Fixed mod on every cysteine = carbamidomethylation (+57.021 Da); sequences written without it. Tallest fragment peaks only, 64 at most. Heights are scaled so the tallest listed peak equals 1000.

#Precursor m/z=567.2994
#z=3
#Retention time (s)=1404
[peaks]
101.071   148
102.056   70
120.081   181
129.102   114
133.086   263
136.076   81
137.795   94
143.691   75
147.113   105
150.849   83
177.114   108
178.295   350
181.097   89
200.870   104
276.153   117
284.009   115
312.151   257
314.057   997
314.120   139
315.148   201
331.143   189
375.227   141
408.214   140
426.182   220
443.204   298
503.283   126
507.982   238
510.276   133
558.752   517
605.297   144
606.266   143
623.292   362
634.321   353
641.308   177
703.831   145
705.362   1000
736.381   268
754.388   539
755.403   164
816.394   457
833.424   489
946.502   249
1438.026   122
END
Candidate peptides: {"QWQPTLLQAMQVEK": "99%"}
Elemental formula: C76H122N20O22S | Mass error: +0.0 ppm | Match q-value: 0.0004 | Source protein: TATA box-binding protein-associated factor RNA polymerase I subunit C (TAF1C, Q15572) | Position in protein: 324-337 | Protein's organism: Homo sapiens | Stretches of unproven order: Q1-W2, P4-T5
Peaks accounted for:
147.11 → y1
276.15 → y2
375.23 → y3
503.28 → y4
634.32 → y5
705.36 → y6
833.42 → y7
946.50 → y8
315.15 → b2
443.20 → b3
641.31 → b5
754.39 → b6
129.10 → y1-H2O
816.39 → y7-NH3
408.21 → y7-H2O++
426.18 → b3-NH3
623.29 → b5-H2O
736.38 → b6-H2O
101.07 → a1
331.14 → internal QAM
102.06 → imm(E)

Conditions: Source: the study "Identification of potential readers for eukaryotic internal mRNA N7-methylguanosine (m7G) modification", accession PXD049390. Sample from Homo sapiens. Conditions of this sample: strain: HepG2; material: cell lysate; extract: biotinylated RNA probe streptavidin pull-down; fraction: gel band 03. Proteins were proteolysed with trypsin. Note that the instrument was Orbitrap Fusion Lumos.